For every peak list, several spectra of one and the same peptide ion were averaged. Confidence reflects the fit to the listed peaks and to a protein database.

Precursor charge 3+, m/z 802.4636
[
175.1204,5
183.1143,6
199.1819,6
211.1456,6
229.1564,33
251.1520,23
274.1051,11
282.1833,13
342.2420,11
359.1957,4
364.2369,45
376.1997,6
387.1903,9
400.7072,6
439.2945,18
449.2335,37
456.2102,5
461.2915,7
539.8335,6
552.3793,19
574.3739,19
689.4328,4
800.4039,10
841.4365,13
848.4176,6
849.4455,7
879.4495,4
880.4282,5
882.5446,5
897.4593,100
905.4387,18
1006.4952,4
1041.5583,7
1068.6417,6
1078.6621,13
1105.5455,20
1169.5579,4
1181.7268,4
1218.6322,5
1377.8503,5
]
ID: VTVPTLKESILLTIPPGSQAGQR (prob. 60%)
Peak labels:
ion	m/z
y9	897.4593
y9++	449.2335
b3-H2O	282.1833
y8	800.4039
b2-H2O	183.1143
y8++	400.7072
b10	1068.6417
y9-NH3	880.4282
b13-H2O	1377.8503
y1	175.1204
b11	1181.7268
b13-H2O++	689.4328
y9-H2O	879.4495

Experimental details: Taxonomy: Escherichia coli. Which fragmentation method? HCD.